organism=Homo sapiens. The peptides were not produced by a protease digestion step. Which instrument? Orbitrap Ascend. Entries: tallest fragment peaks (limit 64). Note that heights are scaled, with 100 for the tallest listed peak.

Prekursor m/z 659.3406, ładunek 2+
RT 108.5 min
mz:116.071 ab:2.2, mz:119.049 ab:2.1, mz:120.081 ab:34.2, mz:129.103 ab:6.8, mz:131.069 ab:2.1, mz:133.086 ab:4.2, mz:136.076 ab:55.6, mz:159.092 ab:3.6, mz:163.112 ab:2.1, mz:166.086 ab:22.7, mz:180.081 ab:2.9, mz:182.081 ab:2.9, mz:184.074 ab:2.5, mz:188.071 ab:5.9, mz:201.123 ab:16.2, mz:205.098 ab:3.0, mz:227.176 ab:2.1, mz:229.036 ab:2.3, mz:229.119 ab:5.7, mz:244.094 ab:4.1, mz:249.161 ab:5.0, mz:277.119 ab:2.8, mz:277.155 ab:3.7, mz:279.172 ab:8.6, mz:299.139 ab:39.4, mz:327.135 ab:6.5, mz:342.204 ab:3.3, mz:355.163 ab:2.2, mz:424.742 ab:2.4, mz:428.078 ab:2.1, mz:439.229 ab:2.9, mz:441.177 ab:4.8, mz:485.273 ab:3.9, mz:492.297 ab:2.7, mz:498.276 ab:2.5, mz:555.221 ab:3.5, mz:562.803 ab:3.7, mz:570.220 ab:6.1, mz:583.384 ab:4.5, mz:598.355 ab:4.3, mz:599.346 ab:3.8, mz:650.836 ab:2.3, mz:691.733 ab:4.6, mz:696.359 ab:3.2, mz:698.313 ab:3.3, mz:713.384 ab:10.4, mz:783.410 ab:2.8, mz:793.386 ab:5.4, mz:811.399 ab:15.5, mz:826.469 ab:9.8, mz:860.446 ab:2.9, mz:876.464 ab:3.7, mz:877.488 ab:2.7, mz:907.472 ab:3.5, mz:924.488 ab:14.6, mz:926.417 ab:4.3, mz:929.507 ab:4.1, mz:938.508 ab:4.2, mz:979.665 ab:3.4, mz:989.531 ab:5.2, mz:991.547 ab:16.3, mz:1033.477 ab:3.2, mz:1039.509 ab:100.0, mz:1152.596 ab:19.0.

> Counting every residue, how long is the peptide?
Peptide length = 10 residues.

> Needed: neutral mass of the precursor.
M = (m/z − 1.00728) × 2 = 1316.667 Da.

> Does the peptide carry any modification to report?
None to report.

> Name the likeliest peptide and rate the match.
YYNEKLIDIF - 99%

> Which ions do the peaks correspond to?
| m/z | ion |
|---|---|
| 120.081 | imm F |
| 136.076 | imm Y |
| 166.086 | y1 |
| 201.123 | int. ID-CO |
| 227.176 | int. LI |
| 229.119 | int. ID |
| 244.094 | int. NE |
| 279.172 | y2 |
| 299.139 | a2 |
| 327.135 | b2 |
| 342.204 | int. LID |
| 441.177 | b3 |
| 485.273 | int. NEKL |
| 570.220 | b4 |
| 698.313 | b5 |
| 793.386 | b6-H2O |
| 811.399 | b6 |
| 924.488 | b7 |
| 991.547 | y8 |
| 1039.509 | b8 |
| 1152.596 | b9 |

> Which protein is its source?
Cyclic GMP-AMP phosphodiesterase SMPDL3A (SMPDL3A, Q92484), residues 270 to 279.

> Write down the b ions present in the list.
b2, b3, b4, b5, b6, b7, b8 and b9.

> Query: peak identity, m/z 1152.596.
m/z 1152.596 is identified as b9, representing the first 9 residues (YYNEKLIDI), charge 1+.